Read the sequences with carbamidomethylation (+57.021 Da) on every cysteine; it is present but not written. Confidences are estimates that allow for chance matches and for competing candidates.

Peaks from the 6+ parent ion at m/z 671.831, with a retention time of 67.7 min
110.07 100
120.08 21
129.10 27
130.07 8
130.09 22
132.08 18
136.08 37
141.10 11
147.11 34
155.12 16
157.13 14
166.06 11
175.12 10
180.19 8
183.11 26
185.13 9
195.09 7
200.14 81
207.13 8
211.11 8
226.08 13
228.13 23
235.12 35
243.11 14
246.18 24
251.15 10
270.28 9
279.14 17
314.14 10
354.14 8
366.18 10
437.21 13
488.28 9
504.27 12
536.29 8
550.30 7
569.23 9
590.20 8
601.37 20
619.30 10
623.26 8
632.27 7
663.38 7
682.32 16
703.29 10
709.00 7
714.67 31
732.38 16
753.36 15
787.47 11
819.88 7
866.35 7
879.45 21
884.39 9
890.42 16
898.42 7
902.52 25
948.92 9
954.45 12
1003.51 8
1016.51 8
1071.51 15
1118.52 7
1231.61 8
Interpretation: NLNQALLDLHALGSAHTDPHLCDFLENHFLDEEVK
Reliability: fairly confident, 90%
Competing matches: -
PTMs: only the fixed ones | Molecular formula: C177H269N49O57S | Bonds covered: 11 of 34 | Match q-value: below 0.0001
Explained peaks:
110.07 100 immonium H
120.08 21 immonium F
129.10 27 y1-H2O
130.07 8 n/a
130.09 22 y1-NH3
132.08 18 n/a
136.08 37 n/a
141.10 11 n/a
147.11 34 y1
155.12 16 n/a
157.13 14 int(AL-CO)
166.06 11 n/a
175.12 10 n/a
180.19 8 n/a
183.11 26 n/a
185.13 9 int(AL)
195.09 7 n/a
200.14 81 a2
207.13 8 int(PH-CO)
211.11 8 b2-NH3
226.08 13 n/a
228.13 23 b2
235.12 35 int(PH)
243.11 14 int(NQ)
246.18 24 y2
251.15 10 int(LH)
270.28 9 n/a
279.14 17 n/a
314.14 10 int(NQA)
354.14 8 int(HTD)
366.18 10 int(DLH)
437.21 13 int(DLHA)
488.28 9 n/a
504.27 12 y4
536.29 8 n/a
550.30 7 n/a
569.23 9 n/a
590.20 8 n/a
601.37 20 n/a
619.30 10 y5
623.26 8 int(PHLCD)
632.27 7 n/a
663.38 7 n/a
682.32 16 y16^3+
703.29 10 n/a
709.00 7 n/a
714.67 31 y17^3+
732.38 16 y6
753.36 15 n/a
787.47 11 n/a
819.88 7 n/a
866.35 7 n/a
879.45 21 y7
884.39 9 n/a
890.42 16 n/a
898.42 7 n/a
902.52 25 n/a
948.92 9 n/a
954.45 12 y15^2+
1003.51 8 n/a
1016.51 8 y8
1071.51 15 y17^2+
1118.52 7 n/a
1231.61 8 n/a

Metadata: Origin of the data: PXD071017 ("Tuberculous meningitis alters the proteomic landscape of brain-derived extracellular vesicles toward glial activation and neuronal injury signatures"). Sample: Oryctolagus cuniculus. Enzymatic digestion was performed using trypsin. The instrument used was Orbitrap Exploris 240.